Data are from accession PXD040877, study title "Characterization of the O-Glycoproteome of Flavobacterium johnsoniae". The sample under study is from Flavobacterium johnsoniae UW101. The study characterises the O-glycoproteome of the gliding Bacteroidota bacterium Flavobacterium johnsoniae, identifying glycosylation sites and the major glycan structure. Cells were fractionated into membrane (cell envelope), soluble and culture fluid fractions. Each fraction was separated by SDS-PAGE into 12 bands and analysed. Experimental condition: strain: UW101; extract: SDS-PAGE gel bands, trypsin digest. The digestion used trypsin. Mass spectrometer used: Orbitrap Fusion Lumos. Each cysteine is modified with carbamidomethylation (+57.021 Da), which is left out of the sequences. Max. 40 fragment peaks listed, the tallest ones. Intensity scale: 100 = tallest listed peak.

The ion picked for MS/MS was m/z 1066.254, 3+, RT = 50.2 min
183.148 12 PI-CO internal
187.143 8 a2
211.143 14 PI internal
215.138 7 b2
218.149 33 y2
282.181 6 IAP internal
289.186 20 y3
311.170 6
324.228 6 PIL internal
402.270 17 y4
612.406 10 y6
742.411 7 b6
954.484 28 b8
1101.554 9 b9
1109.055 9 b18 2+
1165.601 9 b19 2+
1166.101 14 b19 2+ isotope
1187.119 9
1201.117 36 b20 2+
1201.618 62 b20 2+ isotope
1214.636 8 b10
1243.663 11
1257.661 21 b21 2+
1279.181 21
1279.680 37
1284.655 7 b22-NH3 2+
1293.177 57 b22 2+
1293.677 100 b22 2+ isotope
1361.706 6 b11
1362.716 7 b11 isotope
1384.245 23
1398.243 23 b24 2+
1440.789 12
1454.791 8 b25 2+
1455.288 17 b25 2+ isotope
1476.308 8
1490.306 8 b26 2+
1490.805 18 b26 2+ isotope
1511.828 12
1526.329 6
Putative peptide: TLEIERPDFIFCTNQRPVLAIAPILAAK
Certainty: confident
PTMs: only the fixed ones | Bond coverage: 14 of 27 | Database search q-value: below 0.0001 | From protein: UDP-glycosyltransferase (Fjoh_0303, A5FN72) | Position in protein: 145-172 | Taxon: Flavobacterium johnsoniae | Residues whose order the peaks leave open: T1-L2, E3-R6, P7-D8, C12-V18, P23-I24, A27-K28